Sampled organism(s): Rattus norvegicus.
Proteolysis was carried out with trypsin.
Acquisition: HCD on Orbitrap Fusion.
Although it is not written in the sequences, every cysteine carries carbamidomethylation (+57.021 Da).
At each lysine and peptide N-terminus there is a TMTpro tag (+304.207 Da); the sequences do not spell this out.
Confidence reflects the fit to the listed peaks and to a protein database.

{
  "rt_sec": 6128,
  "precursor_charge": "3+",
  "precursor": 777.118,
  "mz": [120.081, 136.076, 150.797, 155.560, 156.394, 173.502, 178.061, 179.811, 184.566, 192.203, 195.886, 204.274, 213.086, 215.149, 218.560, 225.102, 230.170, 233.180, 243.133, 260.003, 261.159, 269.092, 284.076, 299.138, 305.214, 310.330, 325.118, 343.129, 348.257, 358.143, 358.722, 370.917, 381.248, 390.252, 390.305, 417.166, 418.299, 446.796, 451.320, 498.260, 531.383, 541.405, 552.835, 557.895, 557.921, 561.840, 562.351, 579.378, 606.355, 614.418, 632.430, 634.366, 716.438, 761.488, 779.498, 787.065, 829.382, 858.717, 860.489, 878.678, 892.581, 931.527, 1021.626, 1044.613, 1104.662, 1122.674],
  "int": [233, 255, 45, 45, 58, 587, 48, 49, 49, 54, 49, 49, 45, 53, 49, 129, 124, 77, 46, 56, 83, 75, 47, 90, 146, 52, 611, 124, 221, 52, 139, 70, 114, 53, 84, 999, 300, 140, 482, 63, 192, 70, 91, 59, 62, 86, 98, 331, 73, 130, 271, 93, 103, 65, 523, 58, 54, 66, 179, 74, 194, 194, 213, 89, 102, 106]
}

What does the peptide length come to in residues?
A total of 15 residues.

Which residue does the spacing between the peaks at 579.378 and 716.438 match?
The gap equals 137.060 and corresponds to histidine (H), which has a residue mass of 137.059.

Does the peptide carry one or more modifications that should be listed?
No, nothing to report.

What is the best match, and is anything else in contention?
ILTFLETYLASGHQK - 0.99

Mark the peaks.
451.320  y1
579.378  y2
716.438  y3
358.722  y3++
860.489  y5
931.527  y6
1044.613  y7
418.299  b1
531.383  b2
632.430  b3
779.498  b4
892.581  b5
1021.626  b6
1122.674  b7
562.351  y2-NH3
614.418  b3-H2O
761.488  b4-H2O
1104.662  b7-H2O
390.305  a1
243.133  int(LE)
261.159  int(FL)
120.081  imm(F)
136.076  imm(Y)
305.214  tag ion